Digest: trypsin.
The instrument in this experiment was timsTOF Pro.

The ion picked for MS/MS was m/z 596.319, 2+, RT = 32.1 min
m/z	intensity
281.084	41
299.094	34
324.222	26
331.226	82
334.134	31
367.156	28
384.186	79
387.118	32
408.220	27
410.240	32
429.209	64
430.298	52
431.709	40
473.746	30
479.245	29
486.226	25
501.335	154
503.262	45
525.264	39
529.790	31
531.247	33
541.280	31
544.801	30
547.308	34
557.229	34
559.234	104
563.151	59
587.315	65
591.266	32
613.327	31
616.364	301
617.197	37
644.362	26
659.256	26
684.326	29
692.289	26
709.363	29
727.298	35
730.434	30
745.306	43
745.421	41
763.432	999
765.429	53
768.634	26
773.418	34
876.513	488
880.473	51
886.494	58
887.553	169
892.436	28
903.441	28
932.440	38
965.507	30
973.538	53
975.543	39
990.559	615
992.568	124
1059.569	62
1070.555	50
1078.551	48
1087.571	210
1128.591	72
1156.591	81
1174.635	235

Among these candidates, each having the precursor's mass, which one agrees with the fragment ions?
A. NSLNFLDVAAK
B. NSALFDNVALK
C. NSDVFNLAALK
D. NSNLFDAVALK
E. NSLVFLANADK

Candidate D.

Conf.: confident
Interpreted peaks:
y3 +ALK	331.23
y4 +V	430.30
y5 +A	501.34
y6 +D	616.36
y7 +F	763.43
y8 +L	876.51
y9 +N	990.56
b4	429.21
b9	932.44
y7-H2O	745.42
y9-NH3	973.54
y10-H2O	1059.57
b3-NH3	299.09
b7-NH3	745.31
parent-H2O++	587.32